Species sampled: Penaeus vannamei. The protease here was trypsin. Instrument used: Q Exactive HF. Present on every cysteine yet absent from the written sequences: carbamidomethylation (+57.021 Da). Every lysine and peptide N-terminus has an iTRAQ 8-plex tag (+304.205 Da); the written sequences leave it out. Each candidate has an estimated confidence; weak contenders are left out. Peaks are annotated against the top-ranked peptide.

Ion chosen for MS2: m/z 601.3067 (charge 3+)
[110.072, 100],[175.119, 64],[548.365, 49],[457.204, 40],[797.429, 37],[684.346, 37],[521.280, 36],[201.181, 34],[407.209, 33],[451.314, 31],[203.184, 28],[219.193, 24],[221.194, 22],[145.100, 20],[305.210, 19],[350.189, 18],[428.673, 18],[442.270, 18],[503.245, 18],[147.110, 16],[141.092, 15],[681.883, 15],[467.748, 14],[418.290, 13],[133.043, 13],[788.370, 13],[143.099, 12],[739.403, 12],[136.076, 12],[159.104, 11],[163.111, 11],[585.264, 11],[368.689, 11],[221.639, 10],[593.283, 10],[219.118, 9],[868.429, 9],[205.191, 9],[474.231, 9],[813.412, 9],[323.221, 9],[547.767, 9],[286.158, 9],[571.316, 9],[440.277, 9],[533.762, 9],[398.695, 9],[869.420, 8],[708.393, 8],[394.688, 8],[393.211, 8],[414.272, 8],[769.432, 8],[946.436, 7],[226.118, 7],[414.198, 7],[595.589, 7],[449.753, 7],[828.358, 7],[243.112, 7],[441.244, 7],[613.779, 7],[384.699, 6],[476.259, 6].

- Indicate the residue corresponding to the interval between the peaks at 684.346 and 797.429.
  Gap of 113.083 observed, consistent with residue mass 113.084 for leucine or isoleucine (L/I).

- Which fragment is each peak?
  451.31 y1 | 548.37 y2 | 708.39 y3 | 868.43 y4 | 503.25 y5 2+ | 521.28 b2 | 684.35 b3 | 797.43 b4 | 467.75 b5 2+ | 547.77 b6 2+ | 769.43 a4 | 110.07 imm. H | 133.04 imm. C(cam) | 136.08 imm. Y | 305.21 tag ion

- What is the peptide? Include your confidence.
  TDYIHCCPK
Posterior probability: 99%

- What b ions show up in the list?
  b2, b3, b4, b5 and b6.

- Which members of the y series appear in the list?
  y1, y2, y3, y4 and y5.

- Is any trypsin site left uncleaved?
  No missed cleavages.